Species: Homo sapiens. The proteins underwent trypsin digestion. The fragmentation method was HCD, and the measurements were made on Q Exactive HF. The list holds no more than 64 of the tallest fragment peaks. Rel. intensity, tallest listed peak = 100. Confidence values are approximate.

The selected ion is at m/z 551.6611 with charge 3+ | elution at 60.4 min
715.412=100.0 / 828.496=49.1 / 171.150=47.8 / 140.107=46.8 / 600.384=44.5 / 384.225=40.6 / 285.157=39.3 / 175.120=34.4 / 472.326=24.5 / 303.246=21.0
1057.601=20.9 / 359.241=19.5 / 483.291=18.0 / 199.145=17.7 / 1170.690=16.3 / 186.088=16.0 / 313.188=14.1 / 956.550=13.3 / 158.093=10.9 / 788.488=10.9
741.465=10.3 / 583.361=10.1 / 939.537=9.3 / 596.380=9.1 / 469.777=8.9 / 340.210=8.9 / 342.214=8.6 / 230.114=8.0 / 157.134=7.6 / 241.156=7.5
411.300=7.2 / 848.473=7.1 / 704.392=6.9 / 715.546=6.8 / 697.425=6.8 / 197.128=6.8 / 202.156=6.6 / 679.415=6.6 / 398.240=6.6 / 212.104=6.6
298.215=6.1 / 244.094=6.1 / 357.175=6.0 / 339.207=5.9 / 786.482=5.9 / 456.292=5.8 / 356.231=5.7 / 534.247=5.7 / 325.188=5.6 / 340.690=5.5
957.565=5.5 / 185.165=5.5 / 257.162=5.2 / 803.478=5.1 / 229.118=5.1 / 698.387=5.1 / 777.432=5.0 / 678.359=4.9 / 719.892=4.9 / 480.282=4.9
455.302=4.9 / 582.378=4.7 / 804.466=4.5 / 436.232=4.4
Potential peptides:
1. VVNAVLTQIDQIK(prop)R | 90%
Modifications: propionylation on K13 | Molecular formula: C73H129N21O22 | Calculated monoisotopic mass: 1651.9621 Da | Precursor error: -0.4 ppm | Matched intensity: 73% | Taxon: Homo sapiens | Order taken from the database: none
Fragment ions: 158.093 is y1-NH3, 171.150 is a2, 175.120 is y1, 186.088 is int. NA, 199.145 is b2, 212.104 is int. TQ-H2O, 229.118 is int. ID, 230.114 is int. TQ, 244.094 is int. DQ, 285.157 is int. VNA, 298.215 is int. IK(prop), 313.188 is b3, 342.214 is y2-NH3, 356.231 is a4, 357.175 is int. QID, 359.241 is y2, 384.225 is b4, 398.240 is int. NAVL, 455.302 is y3-NH3, 469.777 is y7-H2O^2, 472.326 is y3, 483.291 is b5, 582.378 is y4-H2O, 583.361 is y4-NH3, 596.380 is b6, 600.384 is y4, 679.415 is b7-H2O, 697.425 is b7, 698.387 is y5-NH3, 715.412 is y5, 828.496 is y6, 939.537 is y7-NH3, 956.550 is y7, 1057.601 is y8, 1170.690 is y9